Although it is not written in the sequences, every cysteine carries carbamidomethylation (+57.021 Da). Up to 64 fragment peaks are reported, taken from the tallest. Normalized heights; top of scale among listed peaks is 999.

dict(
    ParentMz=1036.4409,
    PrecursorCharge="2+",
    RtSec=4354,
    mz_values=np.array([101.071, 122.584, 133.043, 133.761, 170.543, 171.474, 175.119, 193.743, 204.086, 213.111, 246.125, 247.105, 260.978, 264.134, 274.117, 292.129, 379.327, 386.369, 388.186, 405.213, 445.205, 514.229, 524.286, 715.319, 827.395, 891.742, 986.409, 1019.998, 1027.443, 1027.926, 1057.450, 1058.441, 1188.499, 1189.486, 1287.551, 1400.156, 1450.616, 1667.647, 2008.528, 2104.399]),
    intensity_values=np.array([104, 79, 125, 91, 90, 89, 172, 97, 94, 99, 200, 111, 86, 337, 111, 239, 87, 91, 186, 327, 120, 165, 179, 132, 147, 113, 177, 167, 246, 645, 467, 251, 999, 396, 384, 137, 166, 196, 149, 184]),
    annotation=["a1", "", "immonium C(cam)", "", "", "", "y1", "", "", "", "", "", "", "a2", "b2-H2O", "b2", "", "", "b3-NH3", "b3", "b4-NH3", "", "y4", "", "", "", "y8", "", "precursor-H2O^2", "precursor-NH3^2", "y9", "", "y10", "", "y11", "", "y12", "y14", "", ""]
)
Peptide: QYLGCYVMACCAASVYR
Confidence: probable
Could also be: -
PTMs: only the fixed ones | Elemental formula: C88H134N24O26S4 | Precursor mass error: -5.4 ppm | Matched intensity: 63% | Bonds covered: 9 of 16 | Protein match: MIP05510p (CG12973, Q9VP43) | Position in protein: 1538-1554 | Taxon: Drosophila melanogaster | Residues whose order the peaks leave open: Q1-Y2, G4-C5, C10-A13, S14-Y16

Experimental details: The biological source of the sample is Drosophila melanogaster. Conditions of this sample: strain: w1118; material: sperm from seminal vesicles; time: 7 days old; medium: cornmeal medium. Digestion: trypsin. Spectrometer: Q Exactive.